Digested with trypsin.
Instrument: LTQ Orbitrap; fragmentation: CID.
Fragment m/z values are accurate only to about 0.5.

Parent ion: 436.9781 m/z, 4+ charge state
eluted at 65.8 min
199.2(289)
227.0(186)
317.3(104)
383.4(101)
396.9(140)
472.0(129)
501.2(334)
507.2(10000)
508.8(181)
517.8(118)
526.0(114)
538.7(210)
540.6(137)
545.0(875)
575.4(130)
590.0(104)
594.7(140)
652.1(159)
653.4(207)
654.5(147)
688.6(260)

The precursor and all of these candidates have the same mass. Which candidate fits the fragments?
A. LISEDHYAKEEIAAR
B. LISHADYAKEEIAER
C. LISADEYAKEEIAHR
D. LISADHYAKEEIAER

A, which is LISEDHYAKEEIAAR. The matched b and y ions number 9 for A, 3 for B, 4 for C and 3 for D.

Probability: 0.99
Annotated peaks: 199.2 [a2] | 507.2 [y13+++] | 545.0 [y14+++] | 688.6 [y6]